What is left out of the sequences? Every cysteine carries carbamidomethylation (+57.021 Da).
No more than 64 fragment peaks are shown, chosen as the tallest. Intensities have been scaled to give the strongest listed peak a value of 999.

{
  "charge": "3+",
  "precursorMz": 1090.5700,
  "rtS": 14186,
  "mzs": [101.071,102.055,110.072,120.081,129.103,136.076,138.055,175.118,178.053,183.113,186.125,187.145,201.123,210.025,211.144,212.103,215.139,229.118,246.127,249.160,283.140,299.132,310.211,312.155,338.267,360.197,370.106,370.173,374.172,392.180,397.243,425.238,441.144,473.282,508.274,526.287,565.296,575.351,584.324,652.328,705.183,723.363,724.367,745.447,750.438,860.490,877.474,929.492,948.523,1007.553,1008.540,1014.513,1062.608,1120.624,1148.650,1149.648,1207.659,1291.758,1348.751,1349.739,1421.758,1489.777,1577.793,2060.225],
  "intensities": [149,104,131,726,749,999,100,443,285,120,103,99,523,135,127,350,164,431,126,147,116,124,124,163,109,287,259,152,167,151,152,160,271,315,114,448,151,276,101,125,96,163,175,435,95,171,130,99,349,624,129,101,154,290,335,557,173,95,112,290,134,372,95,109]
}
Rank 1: EVYLQDSFKPLVCISPNASLFDAVSSLIR isolated at M+1 (prob. 0.90)
Mods: only the fixed ones | Explained intensity: 44% | Cleavages seen: 10 of 28 | Measured neutral mass: 3268.688 Da (M+1 peak) | Stretches of unproven order: E1-V2, L4-S15, P16-A18, A23-V24, S25-I28
Matched peaks: 101.071 (Imm-Q) | 102.055 (a1) | 120.081 (Imm-F) | 136.076 (Imm-Y) | 175.118 (y1) | 201.123 (a2) | 229.118 (b2) | 283.140 (int PNA) | 299.132 (int SPN) | 310.211 (int PLV) | 370.173 (int SPNA) | 374.172 (b3-H2O) | 392.180 (b3) | 575.351 (y5) | 652.328 (b11-NH3++) | 745.447 (y7) | 860.490 (y8) | 1007.553 (y9) | 1120.624 (y10) | 1207.659 (y11) | 1489.777 (y14)

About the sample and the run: The sample was obtained from Homo sapiens. Recorded for this sample: material: peripheral blood mononuclear cells; treatment: inflammatory stimulation; extract: cytoplasmic protein fraction; method: Q Exactive, shotgun LC-MS/MS. Digestion enzyme: trypsin. The fragments were produced by HCD.